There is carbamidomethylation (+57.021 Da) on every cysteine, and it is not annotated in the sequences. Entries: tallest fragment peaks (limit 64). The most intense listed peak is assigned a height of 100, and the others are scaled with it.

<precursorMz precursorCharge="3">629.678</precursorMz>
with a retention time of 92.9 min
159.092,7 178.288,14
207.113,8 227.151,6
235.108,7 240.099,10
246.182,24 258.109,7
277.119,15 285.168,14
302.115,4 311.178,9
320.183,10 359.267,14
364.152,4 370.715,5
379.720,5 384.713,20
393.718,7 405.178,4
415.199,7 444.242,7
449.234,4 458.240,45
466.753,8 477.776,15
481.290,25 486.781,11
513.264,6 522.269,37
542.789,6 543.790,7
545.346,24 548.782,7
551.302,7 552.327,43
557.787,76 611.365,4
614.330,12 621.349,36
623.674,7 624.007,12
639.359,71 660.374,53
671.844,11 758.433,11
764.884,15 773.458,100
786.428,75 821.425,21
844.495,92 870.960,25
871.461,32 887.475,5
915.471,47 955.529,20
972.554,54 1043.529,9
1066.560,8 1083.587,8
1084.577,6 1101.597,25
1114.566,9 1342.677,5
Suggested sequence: RQPVASFEQALDWLVK
Assignment confidence: 99%
Other candidates: -
Mods: none | Cleavages seen: 13 of 15 | Protein: DNA gyrase subunit B (gyrB, P0AES7) | Species: Escherichia coli | Order not shown by the fragments: R1-Q2, P3-V4
Ions assigned: imm W = 159.092, int. SF-CO = 207.113, int. SF = 235.108, int. EQ-H2O = 240.099, y2 = 246.182, int. EQ = 258.109, int. FE = 277.119, b2 = 285.168, int. DW = 302.115, b6-H2O²⁺ = 311.178, b6²⁺ = 320.183, y3 = 359.267, int. SFE = 364.152, b7-H2O²⁺ = 384.713, b7²⁺ = 393.718, int. FEQ = 405.178, int. LDW = 415.199, b8-H2O²⁺ = 449.234, b8²⁺ = 458.240, y8-H2O²⁺ = 477.776, b4 = 481.290, y8²⁺ = 486.781, b9-H2O²⁺ = 513.264, b9²⁺ = 522.269, y9-NH3²⁺ = 542.789, y4 = 545.346, b10-H2O²⁺ = 548.782, y9²⁺ = 551.302, b5 = 552.327, b10²⁺ = 557.787, a6 = 611.365, b11²⁺ = 614.330, b6-H2O = 621.349, prec-H2O³⁺ = 623.674, prec-NH3³⁺ = 624.007, b6 = 639.359, y5 = 660.374, b12²⁺ = 671.844, a7 = 758.433, b13²⁺ = 764.884, y6 = 773.458, b7 = 786.428, b14²⁺ = 821.425, y7 = 844.495, b15²⁺ = 870.960, b15²⁺ iso1 = 871.461, a8 = 887.475, b8 = 915.471, y8-NH3 = 955.529, y8 = 972.554, b9 = 1043.529, y9-H2O = 1083.587, y9-NH3 = 1084.577, y9 = 1101.597, b10 = 1114.566, b12 = 1342.677

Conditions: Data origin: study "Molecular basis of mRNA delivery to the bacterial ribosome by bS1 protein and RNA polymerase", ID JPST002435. Sample from Escherichia coli. Sample conditions: fraction: peptide SEC fraction 10. Enzyme used for proteolysis: trypsin. Setup: Orbitrap Fusion Lumos, HCD.